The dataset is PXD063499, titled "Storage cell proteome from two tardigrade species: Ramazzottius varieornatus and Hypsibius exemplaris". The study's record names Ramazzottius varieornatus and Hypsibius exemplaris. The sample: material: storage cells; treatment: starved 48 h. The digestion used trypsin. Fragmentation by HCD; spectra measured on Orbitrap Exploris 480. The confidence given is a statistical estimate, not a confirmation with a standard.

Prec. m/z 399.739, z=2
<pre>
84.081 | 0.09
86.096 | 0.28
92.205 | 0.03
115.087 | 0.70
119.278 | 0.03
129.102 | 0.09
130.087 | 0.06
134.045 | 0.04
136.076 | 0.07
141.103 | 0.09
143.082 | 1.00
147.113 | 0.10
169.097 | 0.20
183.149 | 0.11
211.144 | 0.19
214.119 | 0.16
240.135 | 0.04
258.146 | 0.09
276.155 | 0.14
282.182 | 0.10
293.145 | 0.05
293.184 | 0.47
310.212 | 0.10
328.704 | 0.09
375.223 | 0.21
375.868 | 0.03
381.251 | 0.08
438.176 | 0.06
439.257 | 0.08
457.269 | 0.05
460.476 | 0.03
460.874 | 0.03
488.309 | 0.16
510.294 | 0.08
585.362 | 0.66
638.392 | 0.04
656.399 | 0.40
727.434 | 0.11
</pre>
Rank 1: AAAPLVEK - 0.99
Modifications: none
Molecular formula: C36H63N9O11
Calculated monoisotopic mass: 797.4647 Da
Bonds covered: 7 of 7
Source protein: Large ribosomal subunit protein eL22 (BV898_05108, A0A1W0X0Q1)
Neutral mass: 797.463 Da
Residues the ladder does not order: none
Labelled peaks:
143.082: b2
115.087: a2
585.362: y5
293.184: y5^2
656.399: y6
86.096: imm. L/I
375.223: y3
169.097: int. AP
211.144: int. PL
488.309: y4
214.119: b3
276.155: y2
727.434: y7
183.149: int. PL-CO
310.212: int. PLV
147.113: y1
282.182: int. APL
141.103: int. AP-CO
328.704: y6^2
129.102: y1-H2O
258.146: y2-H2O
84.081: imm. K-NH3
381.251: int. APLV
439.257: int. PLVE
130.087: y1-NH3
240.135: int. AAP
638.392: y6-H2O